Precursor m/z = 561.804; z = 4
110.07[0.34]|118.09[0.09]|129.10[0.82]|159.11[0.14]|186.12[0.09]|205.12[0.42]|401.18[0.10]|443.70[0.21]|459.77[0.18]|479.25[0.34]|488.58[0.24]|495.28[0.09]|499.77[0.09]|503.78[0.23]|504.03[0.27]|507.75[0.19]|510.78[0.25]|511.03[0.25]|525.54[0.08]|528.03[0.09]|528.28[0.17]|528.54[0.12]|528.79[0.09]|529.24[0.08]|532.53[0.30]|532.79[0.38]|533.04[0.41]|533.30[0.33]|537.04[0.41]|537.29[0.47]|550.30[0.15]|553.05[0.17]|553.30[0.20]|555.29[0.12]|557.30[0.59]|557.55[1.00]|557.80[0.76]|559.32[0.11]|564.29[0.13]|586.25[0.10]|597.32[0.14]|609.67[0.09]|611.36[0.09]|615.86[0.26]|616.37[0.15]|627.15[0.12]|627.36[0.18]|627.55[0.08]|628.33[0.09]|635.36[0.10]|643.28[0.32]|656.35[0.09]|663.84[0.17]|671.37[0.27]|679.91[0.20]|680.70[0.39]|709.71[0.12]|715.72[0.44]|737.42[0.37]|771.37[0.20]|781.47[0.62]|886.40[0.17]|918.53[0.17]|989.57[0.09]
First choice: DREQGGKDKLQAHGIRLHSV
Probability: 99%
Mods: none
Monoisotopic mass: 2243.1883 Da
Intensity explained: 53%
Backbone bonds with an ion: 15 of 19
Taxon: Homo sapiens
Observed mass: 2243.187 Da
Stretches of unproven order: D1-E3, G14-I15, L17-H18
Assignments:
| m/z | ion |
|---|---|
| 118.09 | y1 |
| 205.12 | y2 |
| 611.36 | y5 |
| 781.47 | y7 |
| 918.53 | y8 |
| 459.77 | y8(2+) |
| 989.57 | y9 |
| 495.28 | y9(2+) |
| 559.32 | y10(2+) |
| 615.86 | y11(2+) |
| 679.91 | y12(2+) |
| 737.42 | y13(2+) |
| 401.18 | b3 |
| 529.24 | b4 |
| 586.25 | b5 |
| 643.28 | b6 |
| 771.37 | b7 |
| 886.40 | b8 |
| 443.70 | b8(2+) |
| 507.75 | b9(2+) |
| 564.29 | b10(2+) |
| 628.33 | b11(2+) |
| 663.84 | b12(2+) |
| 488.58 | b13(3+) |
| 597.32 | b16(3+) |
| 680.70 | b18(3+) |
| 709.71 | b19(3+) |
| 555.29 | b10-H2O(2+) |
| 557.30 | prec-H2O(4+) |
| 557.55 | prec-NH3(4+) |
| 186.12 | internal-GK |
| 110.07 | H immonium |
| 557.80 | prec-NH3(4+)+i |

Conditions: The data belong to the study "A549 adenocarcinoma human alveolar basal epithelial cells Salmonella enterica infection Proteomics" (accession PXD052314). The study covers Escherichia coli and Homo sapiens. A549 cells infected with Salmonella enterica; MAPP proteasome-peptide isolation, proteasome pull-down and whole-cell extract; trypsin digestion for shotgun; label-free LC-MS/MS on Orbitrap Exploris 480. Conditions of this sample: strain: A549; material: cells. Enzyme: none (no digestion step). Acquisition details: instrument Orbitrap Exploris 480, fragmentation HCD.